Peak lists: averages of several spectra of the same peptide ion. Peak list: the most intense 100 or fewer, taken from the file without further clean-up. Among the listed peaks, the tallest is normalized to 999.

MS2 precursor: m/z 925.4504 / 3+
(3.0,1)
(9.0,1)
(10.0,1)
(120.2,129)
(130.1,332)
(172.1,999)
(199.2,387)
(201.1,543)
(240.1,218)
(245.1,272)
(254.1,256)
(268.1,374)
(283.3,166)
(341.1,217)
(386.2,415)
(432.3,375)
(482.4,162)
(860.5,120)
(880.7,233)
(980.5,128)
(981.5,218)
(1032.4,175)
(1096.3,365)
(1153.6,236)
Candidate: NGITPTSELTILEHDGDSYVAEIDGK (prob. 0.90)
PTMs: none | Bonds covered: 7 of 25
Ions assigned: 432.3: y4, 981.5: y9, 1153.6: y11, 880.7: y16++, 1096.3: y20++, 172.1: b2, 386.2: b4, 130.1: y1-NH3, 482.4: y9-H2O++, 268.1: b3-NH3

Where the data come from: The sample originates from Zea mays. Spectra were acquired by HCD fragmentation. Low-resolution MS/MS; allow 0.5 m/z on fragment masses.